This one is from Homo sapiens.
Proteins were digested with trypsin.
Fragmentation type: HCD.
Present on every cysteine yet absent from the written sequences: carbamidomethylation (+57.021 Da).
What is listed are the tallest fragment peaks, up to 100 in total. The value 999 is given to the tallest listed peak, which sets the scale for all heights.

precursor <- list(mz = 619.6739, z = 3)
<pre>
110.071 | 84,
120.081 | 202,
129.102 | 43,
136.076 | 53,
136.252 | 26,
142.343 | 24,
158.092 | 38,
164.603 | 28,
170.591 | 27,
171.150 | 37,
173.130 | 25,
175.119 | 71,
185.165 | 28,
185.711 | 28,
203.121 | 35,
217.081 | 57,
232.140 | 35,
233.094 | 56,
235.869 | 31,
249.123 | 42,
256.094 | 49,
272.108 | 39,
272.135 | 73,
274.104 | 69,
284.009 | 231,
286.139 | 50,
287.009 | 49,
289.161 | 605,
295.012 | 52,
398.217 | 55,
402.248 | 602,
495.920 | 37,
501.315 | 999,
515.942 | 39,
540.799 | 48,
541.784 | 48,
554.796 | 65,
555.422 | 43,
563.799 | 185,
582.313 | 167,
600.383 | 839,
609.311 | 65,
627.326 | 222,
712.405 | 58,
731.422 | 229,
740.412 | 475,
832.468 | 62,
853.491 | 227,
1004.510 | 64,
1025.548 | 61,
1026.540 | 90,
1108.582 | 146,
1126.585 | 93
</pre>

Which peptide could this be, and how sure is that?
1. LFHASALLGDTMVVLGGR, secure, 99%

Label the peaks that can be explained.
ion	m/z
y5	501.315
y6	600.383
y3	289.161
y4	402.248
b7	740.412
y7	731.422
b8	853.491
b6	627.326
Imm-F	120.081
b11^2	563.799
b11-18	1108.582
b11	1126.585
Imm-H	110.071
y3-17	272.135
y1	175.119
int. GDT	274.104
b6-18	609.311
b11-18^2	554.796
y10	1004.510
y8	832.468
b10	1025.548
int. DT	217.081
int. TM	233.094
b3	398.217
int. LGD	286.139
int. GDT-18	256.094
y1-17	158.092
y2	232.140

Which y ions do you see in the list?
y1, y2, y3, y4, y5, y6, y7, y8 and y10.

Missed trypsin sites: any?
No.

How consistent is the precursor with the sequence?
The computed m/z is 619.6732; the error is therefore +1.1 ppm.

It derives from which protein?
Multiple epidermal growth factor-like domains protein 8 (MEGF8, Q7Z7M0), residues 1786 to 1803.